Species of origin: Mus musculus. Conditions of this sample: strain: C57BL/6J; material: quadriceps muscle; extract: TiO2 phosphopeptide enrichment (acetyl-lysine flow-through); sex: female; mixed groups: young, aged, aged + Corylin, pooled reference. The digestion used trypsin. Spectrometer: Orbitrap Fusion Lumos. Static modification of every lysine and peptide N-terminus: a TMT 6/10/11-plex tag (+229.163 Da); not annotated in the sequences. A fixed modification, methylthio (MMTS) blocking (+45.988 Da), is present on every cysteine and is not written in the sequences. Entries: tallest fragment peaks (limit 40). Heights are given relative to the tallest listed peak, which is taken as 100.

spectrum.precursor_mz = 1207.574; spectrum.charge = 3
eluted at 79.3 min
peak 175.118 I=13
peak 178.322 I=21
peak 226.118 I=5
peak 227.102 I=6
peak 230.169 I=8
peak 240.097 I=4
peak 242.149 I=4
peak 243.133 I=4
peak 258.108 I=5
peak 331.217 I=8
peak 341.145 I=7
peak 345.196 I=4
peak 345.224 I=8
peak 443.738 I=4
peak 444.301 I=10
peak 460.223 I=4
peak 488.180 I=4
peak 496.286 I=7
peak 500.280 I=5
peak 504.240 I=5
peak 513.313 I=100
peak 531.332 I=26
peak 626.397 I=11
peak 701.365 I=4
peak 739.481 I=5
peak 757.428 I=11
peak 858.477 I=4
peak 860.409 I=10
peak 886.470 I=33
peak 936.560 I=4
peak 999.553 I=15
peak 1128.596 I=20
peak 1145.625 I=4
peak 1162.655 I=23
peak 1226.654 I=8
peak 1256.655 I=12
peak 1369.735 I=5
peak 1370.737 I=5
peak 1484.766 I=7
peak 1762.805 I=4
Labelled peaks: 175.118 -> y1 +R | 345.224 -> y3 +GL | 513.313 -> y5 +PA | 626.397 -> y6 +L | 739.481 -> y7 +L | 1226.654 -> y11 | 331.217 -> b1 +T | 444.301 -> b2 +L | 531.332 -> b3 +S | 757.428 -> b5 +PE | 886.470 -> b6 +E | 999.553 -> b7 +L | 1128.596 -> b8 +E | 1256.655 -> b9 +Q | 1369.735 -> b10 +L | 1484.766 -> b11 +D | 1762.805 -> b13 +CE | 496.286 -> y5-NH3 | 936.560 -> y9-CH4SO | 1162.655 -> y11-CH4SO | 858.477 -> a6 | 226.118 -> internal PAG | 227.102 -> internal PE | 240.097 -> internal EQ-H2O | 242.149 -> internal QL | 243.133 -> internal EL | 258.108 -> internal EQ | 341.145 -> internal PEN | 488.180 -> internal PENM(ox) | 230.169 -> cleaved tag | 1370.737 -> b10 iso1
Candidate sequences:
1. TLSPEELEQLDCELQEM(ox)DPENM(ox)LLPAGLR (prob. 99%)
Formula: C149[13C]4H251N36[15N]O55S4
Theoretical neutral mass: 3619.6969 Da
Explained intensity: 86%
Bonds covered: 17 of 28
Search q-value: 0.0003
Protein's organism: Mus musculus
Neutral mass: 3619.700 Da
Order not fixed by the main ion series: P4-E5, C12-E13, L14-D18, P19-M22, P25-A26, G27-L28